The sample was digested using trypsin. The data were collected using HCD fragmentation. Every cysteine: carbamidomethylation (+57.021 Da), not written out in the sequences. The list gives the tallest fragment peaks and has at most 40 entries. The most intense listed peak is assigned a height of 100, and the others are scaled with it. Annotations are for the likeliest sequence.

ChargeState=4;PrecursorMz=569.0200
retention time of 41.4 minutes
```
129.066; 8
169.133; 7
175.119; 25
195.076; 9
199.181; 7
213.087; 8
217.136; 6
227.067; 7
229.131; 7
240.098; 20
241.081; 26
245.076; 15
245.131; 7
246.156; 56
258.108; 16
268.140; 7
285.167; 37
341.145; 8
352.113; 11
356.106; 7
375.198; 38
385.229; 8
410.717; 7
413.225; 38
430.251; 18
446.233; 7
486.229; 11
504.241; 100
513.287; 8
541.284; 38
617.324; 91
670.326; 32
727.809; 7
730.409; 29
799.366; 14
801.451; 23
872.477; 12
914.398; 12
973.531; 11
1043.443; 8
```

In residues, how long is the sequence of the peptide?
A total of 19 residues.

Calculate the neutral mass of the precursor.
From (m/z − 1.00728) × 4 we get 2272.051 Da.

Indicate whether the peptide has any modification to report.
No.

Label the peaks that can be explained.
[(175.12, "y1 +R"), (246.16, "y2 +A"), (375.20, "y3 +E"), (504.24, "y4 +E"), (617.32, "y5 +L"), (730.41, "y6 +L"), (801.45, "y7 +A"), (872.48, "y8 +A"), (973.53, "y9 +T"), (285.17, "b2 +RQ"), (413.23, "b3 +Q"), (541.28, "b4 +Q"), (670.33, "b5 +E"), (799.37, "b6 +E"), (914.40, "b7 +D"), (1043.44, "b8 +E"), (229.13, "y2-NH3"), (486.23, "y4-H2O"), (268.14, "b2-NH3"), (727.81, "b12-H2O++"), (385.23, "a3"), (513.29, "a4"), (227.07, "internal-ED-H2O"), (240.10, "internal-QE-H2O"), (245.08, "internal-ED"), (258.11, "internal-QE")]

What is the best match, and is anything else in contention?
RQQQEEDEQETAALLEEAR 99%

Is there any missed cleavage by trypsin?
The sequence shows 1: after R1.

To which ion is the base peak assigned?
The peak at m/z 504.241 is y4: the last 4 residues (EEAR), charge 1+.

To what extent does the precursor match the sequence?
The theoretical value, m/z 569.0215, yields a relative error of -2.6 ppm.

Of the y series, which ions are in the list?
y1, y2, y3, y4, y5, y6, y7, y8 and y9.